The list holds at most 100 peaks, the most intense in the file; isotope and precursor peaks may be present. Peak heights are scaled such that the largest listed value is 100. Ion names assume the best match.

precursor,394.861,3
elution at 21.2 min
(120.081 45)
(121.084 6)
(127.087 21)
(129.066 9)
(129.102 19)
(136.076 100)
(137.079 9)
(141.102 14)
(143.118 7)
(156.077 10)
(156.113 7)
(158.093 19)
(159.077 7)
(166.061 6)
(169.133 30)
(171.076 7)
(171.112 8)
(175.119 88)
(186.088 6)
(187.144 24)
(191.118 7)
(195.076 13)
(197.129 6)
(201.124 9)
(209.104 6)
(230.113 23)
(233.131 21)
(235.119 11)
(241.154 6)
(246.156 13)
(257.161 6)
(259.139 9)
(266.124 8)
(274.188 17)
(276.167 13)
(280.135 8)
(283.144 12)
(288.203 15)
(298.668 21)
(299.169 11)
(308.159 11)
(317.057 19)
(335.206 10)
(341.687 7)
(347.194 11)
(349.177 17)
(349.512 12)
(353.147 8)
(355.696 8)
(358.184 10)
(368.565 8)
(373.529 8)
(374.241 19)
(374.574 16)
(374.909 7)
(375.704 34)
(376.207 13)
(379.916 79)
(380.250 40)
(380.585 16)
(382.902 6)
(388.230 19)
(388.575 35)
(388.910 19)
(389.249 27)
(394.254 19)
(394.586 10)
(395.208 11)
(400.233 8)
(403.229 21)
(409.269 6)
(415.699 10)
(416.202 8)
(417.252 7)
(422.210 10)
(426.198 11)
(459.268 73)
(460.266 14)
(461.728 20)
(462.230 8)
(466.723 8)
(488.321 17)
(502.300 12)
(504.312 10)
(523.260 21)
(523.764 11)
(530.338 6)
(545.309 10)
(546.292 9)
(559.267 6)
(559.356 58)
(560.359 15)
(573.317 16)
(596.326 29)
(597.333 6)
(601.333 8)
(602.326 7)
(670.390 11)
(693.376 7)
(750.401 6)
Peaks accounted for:
* 175.119 = y1
* 459.268 = y4
* 375.704 = y7 2+
* 596.326 = y5
* 298.668 = y5 2+
* 233.131 = a2
* 461.728 = y9 2+
* 388.230 = y3
* 158.093 = y1-NH3
* 274.188 = y2
* 376.207 = y7 2+ 13C
* 299.169 = y5 2+ 13C
* 426.198 = b5-CH4SO
* 347.194 = y6 2+
* 373.529 = p-CH4SO 3+
* 462.230 = y9 2+ 13C
* 693.376 = y6
* 257.161 = y2-NH3
* 597.333 = y5 13C
* 197.129 = b2-CH4SO
* 750.401 = y7
Best match: M[Oxidation]LGDGPHANVR, 0.99
PTMs: oxidation on M1
Molecular formula: C48H79N17O16S
Calculated mass: 1181.5611 Da
Bonds covered: 8 of 10
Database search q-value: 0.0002
Source protein: ubiquitinyl hydrolase 1 (PTSG_07883, F2UGL5)
Organism: Salpingoeca rosetta

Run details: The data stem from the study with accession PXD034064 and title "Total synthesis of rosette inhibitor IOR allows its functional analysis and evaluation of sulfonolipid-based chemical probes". Peptides were produced with trypsin as the protease.